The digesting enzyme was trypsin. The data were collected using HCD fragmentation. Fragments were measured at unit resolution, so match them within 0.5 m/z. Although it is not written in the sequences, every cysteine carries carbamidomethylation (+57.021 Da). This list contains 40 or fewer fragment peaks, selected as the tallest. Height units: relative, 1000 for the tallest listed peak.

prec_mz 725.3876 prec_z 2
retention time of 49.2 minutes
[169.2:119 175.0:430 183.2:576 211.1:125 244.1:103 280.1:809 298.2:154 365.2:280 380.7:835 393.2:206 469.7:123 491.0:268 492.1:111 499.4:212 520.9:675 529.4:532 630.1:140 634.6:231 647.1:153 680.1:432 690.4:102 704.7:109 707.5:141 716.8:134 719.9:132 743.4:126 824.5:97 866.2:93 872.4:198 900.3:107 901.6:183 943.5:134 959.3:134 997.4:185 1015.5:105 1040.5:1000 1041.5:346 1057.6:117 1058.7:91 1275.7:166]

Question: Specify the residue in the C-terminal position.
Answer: R (arginine).

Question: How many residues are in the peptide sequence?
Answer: Peptide length = 13 residues.

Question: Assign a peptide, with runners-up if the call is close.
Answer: [Gln->pyro-Glu]-QAPIPAELRGVCR
Match confidence: very strong

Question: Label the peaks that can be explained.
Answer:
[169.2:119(unknown) 175.0:430(y1+) 183.2:576(b2+) 211.1:125(unknown) 244.1:103(unknown) 280.1:809(b3+) 298.2:154(unknown) 365.2:280(a4+) 380.7:835(y6++) 393.2:206(b4+) 469.7:123(unknown) 491.0:268(y4+) 492.1:111(y4+ iso1) 499.4:212(unknown) 520.9:675(unknown) 529.4:532(y9++) 630.1:140(unknown) 634.6:231(y11++) 647.1:153(y5+) 680.1:432(unknown) 690.4:102(b7+) 704.7:109(unknown) 707.5:141(unknown) 716.8:134(unknown) 719.9:132(unknown) 743.4:126(y6-NH3+) 824.5:97(unknown) 866.2:93(unknown) 872.4:198(y7-NH3+) 900.3:107(unknown) 901.6:183(unknown) 943.5:134(y8-NH3+) 959.3:134(b9+) 997.4:185(unknown) 1015.5:105(unknown) 1040.5:1000(unknown) 1041.5:346(unknown) 1057.6:117(y9+) 1058.7:91(y9+ iso1) 1275.7:166(b12+)]

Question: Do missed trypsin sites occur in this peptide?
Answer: 1 missed, following R9.

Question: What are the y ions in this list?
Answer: y1, y4, y5, y6, y9 and y11.

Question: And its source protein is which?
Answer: Chloride intracellular channel protein 3 (CLIC3, A0A287A988), residues 193 to 205.

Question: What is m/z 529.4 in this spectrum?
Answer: That's y9++ at m/z 529.4, in other words the last 9 residues (PAELRGVCR), charge 2+.